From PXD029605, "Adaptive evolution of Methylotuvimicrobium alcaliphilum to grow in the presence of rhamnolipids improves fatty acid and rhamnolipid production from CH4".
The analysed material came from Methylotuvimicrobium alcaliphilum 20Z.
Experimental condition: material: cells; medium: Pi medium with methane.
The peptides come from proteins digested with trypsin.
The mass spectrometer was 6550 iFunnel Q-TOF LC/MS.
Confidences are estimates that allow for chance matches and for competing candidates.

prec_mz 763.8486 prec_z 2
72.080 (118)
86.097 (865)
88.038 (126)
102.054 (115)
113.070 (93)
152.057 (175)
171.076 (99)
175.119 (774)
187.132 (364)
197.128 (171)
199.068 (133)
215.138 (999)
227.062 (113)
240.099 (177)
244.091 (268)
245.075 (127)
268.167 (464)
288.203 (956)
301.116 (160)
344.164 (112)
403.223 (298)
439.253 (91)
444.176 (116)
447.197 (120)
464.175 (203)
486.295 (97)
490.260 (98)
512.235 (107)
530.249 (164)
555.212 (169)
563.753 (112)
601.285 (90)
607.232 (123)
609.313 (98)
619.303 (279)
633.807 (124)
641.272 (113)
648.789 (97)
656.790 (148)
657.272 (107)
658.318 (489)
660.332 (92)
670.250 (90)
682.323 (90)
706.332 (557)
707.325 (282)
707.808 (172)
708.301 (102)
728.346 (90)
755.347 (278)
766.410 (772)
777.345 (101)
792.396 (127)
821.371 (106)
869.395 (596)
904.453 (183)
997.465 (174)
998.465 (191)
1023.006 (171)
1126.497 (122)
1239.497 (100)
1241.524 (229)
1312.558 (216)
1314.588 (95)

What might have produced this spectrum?
LTADEQYSESDIR (confident, 99%)

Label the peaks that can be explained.
m/z 215.138: b(2)
m/z 288.203: y(2)
m/z 86.097: imm. L/I
m/z 175.119: y(1)
m/z 869.395: y(7)
m/z 706.332: y(6)
m/z 268.167: b(3)-H2O
m/z 403.223: y(3)
m/z 619.303: y(5)
m/z 755.347: parent-NH3++
m/z 1241.524: y(10)
m/z 1312.558: y(11)
m/z 998.465: y(8) isotope
m/z 997.465: y(8)
m/z 197.128: b(2)-H2O
m/z 530.249: b(5)
m/z 656.790: y(11)++
m/z 245.075: int DE
m/z 88.038: imm. D
m/z 1126.497: y(9)
m/z 102.054: imm. E
m/z 641.272: b(6)-NH3
m/z 563.753: y(9)++
m/z 512.235: b(5)-H2O
m/z 821.371: b(7)
m/z 1239.497: b(11)
m/z 490.260: y(4)
m/z 601.285: y(5)-H2O

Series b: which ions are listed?
b2, b5, b7 and b11.